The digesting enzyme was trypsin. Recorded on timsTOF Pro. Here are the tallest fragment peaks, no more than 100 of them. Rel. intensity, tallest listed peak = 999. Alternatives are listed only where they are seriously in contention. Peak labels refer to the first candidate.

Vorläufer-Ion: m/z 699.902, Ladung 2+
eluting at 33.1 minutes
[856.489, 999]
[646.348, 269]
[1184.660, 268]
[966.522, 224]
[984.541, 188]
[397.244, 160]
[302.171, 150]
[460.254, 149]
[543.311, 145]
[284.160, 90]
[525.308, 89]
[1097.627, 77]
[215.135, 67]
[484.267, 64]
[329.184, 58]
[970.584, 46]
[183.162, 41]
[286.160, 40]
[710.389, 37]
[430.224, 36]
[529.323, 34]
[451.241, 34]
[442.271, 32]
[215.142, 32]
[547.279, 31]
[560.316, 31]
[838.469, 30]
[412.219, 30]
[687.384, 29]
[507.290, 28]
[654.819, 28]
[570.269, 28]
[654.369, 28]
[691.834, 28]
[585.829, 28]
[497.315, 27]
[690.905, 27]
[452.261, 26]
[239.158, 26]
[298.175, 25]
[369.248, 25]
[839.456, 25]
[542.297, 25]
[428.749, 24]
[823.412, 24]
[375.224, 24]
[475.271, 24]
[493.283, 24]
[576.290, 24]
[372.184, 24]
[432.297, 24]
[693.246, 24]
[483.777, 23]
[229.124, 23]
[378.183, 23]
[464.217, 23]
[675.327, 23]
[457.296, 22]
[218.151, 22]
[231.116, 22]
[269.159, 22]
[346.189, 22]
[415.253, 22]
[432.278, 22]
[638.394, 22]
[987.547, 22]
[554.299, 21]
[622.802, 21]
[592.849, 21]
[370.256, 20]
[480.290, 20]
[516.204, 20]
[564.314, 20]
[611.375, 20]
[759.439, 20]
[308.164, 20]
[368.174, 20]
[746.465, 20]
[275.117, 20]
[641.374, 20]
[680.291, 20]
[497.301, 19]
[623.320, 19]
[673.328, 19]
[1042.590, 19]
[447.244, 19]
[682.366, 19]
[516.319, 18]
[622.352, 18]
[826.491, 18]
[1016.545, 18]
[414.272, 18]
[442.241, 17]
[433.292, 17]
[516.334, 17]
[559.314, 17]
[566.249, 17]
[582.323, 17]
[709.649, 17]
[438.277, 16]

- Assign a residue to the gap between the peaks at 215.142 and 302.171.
  That is a gap of 87.029, so it matches serine (S) (residue mass 87.032).

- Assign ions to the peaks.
  b_2 215.142
b_3-H2O 284.160
internal-PIS 298.175
b_3 302.171
internal-SVQG 372.184
b_4-H2O 397.244
b_4 415.253
y_8++ 428.749
y_4-H2O 442.241
y_4 460.254
y_9-H2O++ 483.777
y_9-NH3++ 484.267
b_5-H2O 525.308
y_5-NH3 542.297
b_5 543.311
y_5 559.314
internal-PISVQG 582.323
b_6-H2O 622.352
y_6 646.348
precursor-H2O++ 690.905
y_7 759.439
y_8-H2O 838.469
y_8-NH3 839.456
y_8 856.489
y_9-H2O 966.522
y_9 984.541
y_10 1097.627
y_11 1184.660

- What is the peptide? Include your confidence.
  TISLQPISVQGQK (confidence 0.99)

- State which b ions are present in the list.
  b2, b3, b4 and b5.

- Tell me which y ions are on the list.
  y4, y5, y6, y7, y8, y9, y10 and y11.